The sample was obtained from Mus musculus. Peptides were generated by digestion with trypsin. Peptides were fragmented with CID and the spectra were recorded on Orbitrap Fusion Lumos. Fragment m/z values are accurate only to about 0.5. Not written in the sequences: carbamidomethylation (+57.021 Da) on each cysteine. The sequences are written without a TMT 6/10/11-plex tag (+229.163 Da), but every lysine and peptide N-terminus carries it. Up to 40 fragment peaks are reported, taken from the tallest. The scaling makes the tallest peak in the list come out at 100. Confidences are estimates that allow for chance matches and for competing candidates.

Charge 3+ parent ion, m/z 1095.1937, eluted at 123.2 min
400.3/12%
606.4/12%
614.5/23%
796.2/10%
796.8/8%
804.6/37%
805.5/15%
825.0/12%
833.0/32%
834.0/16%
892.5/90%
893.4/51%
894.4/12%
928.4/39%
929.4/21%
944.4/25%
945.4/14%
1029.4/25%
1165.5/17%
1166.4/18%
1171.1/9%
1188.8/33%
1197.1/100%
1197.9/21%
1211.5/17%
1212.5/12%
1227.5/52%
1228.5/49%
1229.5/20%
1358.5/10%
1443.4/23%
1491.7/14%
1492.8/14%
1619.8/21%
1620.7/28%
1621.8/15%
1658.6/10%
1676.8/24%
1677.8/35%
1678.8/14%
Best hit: GLP(ox)GPPGAP(ox)GPQGFQGPPGEP(ox)GEPGGSGPM(ox)GPR, 30%
Precursor neutral mass: 3282.559 Da
Peak assignments:
- 400.3: b2
- 614.5: y13(2+)
- 804.6: y17(2+)
- 833.0: y18(2+)
- 892.5: b8
- 893.4: b8+i
- 928.4: y10
- 929.4: y10+i
- 1029.4: b20(2+)
- 1227.5: y13
- 1228.5: y13+i
- 1491.7: b14
- 1492.8: b14+i
- 1619.8: b15
- 1676.8: b16